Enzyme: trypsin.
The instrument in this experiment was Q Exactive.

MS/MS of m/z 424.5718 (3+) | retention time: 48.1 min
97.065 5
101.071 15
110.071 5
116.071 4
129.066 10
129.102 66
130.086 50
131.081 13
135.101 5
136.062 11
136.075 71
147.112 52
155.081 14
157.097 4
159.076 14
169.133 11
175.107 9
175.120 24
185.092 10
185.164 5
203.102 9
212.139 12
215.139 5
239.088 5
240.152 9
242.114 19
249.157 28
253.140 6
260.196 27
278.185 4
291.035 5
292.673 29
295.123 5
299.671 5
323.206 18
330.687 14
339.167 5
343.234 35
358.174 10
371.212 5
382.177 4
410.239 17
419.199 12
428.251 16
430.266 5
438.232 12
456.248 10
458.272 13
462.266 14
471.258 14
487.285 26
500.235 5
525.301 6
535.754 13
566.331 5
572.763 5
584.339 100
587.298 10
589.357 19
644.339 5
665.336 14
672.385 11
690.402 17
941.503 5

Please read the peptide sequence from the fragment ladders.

Since the precursor at m/z 424.5718 has charge 3+, its neutral mass is 1270.694 Da.

Start at 19.018 (water plus a proton) and follow the y series from the C-terminus:
y1 147.112: +128.094 = K
y3 343.234: +196.122 = possibly P + V
y4 430.266: +87.032 = S
y5 487.285: +57.019 = G
y6 584.339: +97.054 = P
y ion 941.503: +357.164 = a stretch that the mass alone does not identify
Last y ion to whole peptide (MH+): 330.20 = a stretch that the mass alone does not identify

The b series goes from the N-terminus, and its starting value is a proton (1.007):
b2 203.102: +202.095 = possibly A + M, or T + T
b4 428.251: +225.149 = possibly K + P
b5 525.301: +97.050 = P

b 203.102 plus y 941.503 differs from the neutral mass plus two protons by 128.10 = K
b 428.251 plus y 941.503 differs from the neutral mass plus two protons by 97.05 = P
b 525.301 plus y 584.339 differs from the neutral mass plus two protons by 163.07 = Y

These singly charged ions give only part of the sequence: <gap 202.095>KPPYPGS<gap 196.122>K.

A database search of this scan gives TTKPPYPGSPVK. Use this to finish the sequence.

Gap 202.095 -> TT (202.095)
Gap 196.122 -> PV (196.121)
Calculated mass 1270.692 Da; observed 1270.694 Da.

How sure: 0.99
Identified fragments: 129.102: y1-H2O; 130.086: y1-NH3; 136.075: imm. Y; 147.112: y1; 155.081: int PG; 157.097: b3-H2O++; 175.107: a2; 185.092: b2-H2O; 203.102: b2; 242.114: int PGS; 292.673: y6++; 323.206: int KPP; 339.167: int PGSP; 343.234: y3; 358.174: int PPY; 410.239: b4-H2O; 428.251: b4; 430.266: y4; 438.232: int PGSPV; 471.258: y9++; 487.285: y5; 525.301: b5; 566.331: y6-H2O; 584.339: y6; 941.503: y9